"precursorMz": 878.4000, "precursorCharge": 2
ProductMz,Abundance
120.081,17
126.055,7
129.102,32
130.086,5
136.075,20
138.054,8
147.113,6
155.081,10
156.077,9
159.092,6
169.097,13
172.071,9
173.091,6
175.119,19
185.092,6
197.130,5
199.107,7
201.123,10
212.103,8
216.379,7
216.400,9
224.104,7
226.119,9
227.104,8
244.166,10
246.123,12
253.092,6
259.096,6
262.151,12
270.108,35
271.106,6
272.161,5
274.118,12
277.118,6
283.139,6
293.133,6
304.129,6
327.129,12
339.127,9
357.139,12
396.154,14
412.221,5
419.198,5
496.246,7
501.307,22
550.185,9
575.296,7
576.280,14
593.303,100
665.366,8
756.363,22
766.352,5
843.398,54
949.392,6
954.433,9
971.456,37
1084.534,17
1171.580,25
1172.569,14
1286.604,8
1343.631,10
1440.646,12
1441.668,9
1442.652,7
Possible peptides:
1. GNSGPGDSLQSYPSFSR: almost certain, 99%
Modified residues: none; Molecular formula: C74H110N22O28; Calculated monoisotopic mass: 1754.7860 Da; Precursor error: -0.3 ppm; Matched intensity: 60%; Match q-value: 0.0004; Residues the ladder does not order: G1-N2, S3-P5, S14-F15
Interpreted peaks: immonium F 120.081, immonium Y 136.075, int(GP) 155.081, b2 172.071, y1 175.119, int(PS) 185.092, int(SL) 201.123, int(GPG) 212.103, y2 262.151, int(PGD) 270.108, int(GPGD) 327.129, int(PGDS) 357.139, b5-NH3 396.154, y4 496.246, y5-H2O 575.296, y5-NH3 576.280, y5 593.303, y6 756.363, y7 843.398, y8-NH3 954.433, y8 971.456, y9 1084.534, y10 1171.580, y11 1286.604, y12 1343.631

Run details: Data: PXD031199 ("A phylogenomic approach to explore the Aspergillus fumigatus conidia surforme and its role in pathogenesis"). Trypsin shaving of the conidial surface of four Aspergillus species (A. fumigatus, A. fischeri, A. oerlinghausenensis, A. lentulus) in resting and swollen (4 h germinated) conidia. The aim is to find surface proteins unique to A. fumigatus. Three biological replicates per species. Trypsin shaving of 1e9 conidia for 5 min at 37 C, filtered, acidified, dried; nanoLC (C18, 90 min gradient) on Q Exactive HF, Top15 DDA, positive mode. Sample details: material: conidial surface peptides (trypsin shaving); medium: potato dextrose agar. The digestion used trypsin. Spectrometer: Q Exactive HF.